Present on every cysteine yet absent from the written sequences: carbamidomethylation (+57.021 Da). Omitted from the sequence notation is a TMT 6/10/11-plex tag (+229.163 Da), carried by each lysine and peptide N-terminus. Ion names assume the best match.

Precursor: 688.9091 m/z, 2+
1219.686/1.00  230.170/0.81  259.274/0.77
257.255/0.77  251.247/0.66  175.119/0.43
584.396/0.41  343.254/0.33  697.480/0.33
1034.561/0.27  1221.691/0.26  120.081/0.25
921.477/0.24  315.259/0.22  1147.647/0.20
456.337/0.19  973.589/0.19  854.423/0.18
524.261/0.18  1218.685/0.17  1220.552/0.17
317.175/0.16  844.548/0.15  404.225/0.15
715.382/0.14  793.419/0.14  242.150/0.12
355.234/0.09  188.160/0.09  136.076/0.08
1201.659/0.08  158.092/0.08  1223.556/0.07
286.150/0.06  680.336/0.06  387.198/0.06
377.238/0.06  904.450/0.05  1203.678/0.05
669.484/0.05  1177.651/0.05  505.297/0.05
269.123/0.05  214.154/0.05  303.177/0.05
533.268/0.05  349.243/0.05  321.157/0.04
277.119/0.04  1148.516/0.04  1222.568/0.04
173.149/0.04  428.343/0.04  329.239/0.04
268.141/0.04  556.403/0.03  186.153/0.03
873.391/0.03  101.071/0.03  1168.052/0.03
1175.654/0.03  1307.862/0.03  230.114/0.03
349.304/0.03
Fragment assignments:
y1: 175.119
y2: 303.177
y3: 404.225
y4: 533.268
y5: 680.336
y6: 793.419
y7: 921.477
y8: 1034.561
b1: 343.254
b2: 456.337
b3: 584.396
b4: 697.480
b5: 844.548
b6: 973.589
y1-NH3: 158.092
y2-NH3: 286.150
y3-NH3: 387.198
y7-NH3: 904.450
a1: 315.259
a2: 428.343
a3: 556.403
a4: 669.484
internal IQL: 355.234
immonium Q: 101.071
immonium F: 120.081
tag ion: 230.170
Likeliest peptide: LIQLFETQR
Confidence: very strong, 99%
Mods: only the fixed ones | Formula: C60[13C]4H106N15[15N]O17 | Theoretical neutral mass: 1375.8026 Da | Mass error: +0.7 ppm | Explained intensity: 44% | Bond coverage: 8 of 8 | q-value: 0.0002 | Order taken from the database: none

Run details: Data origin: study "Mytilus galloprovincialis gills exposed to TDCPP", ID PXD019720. Sample origin: Mytilus galloprovincialis. Conditions of this sample: run type: fraction series; material: gills; mixed conditions: control, solvent control (acetone) and TDCPP 10 µg/L at 7 and 28 days; extract: high pH reversed-phase peptide fraction; fraction: fraction 7. For digestion, trypsin was used. MS instrument: LTQ Orbitrap Elite.